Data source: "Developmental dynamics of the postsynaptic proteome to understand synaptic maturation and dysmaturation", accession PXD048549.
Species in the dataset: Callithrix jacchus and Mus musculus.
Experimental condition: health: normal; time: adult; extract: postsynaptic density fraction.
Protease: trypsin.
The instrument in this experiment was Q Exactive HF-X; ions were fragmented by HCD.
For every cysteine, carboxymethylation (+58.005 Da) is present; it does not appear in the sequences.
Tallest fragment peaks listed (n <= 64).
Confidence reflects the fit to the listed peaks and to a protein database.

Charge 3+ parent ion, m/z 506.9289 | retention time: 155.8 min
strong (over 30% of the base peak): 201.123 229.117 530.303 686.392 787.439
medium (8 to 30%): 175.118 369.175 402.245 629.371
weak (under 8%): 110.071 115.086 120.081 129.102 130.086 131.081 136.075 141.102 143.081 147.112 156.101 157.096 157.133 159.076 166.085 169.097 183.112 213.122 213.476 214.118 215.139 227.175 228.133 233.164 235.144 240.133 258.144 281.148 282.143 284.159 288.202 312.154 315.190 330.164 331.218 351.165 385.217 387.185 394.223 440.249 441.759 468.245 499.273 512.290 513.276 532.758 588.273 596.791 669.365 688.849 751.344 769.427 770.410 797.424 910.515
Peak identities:
- y1 +R, 175.12
- y2 +R, 331.22
- y9²⁺, 532.76
- y10²⁺ +Q, 596.79
- y12²⁺ +AI, 688.85
- b2 +AA, 143.08
- b3 +A, 214.12
- y4-H2O, 499.27
- y10-NH3²⁺, 588.27
- a2, 115.09
Top candidate: AAAIQTMSLDADRR - fairly high, 90%
PTMs: none
Calculated monoisotopic mass: 1517.7620 Da
Precursor mass error: +1.9 ppm
Bond coverage: 6 of 13
Order not shown by the fragments: T6-D12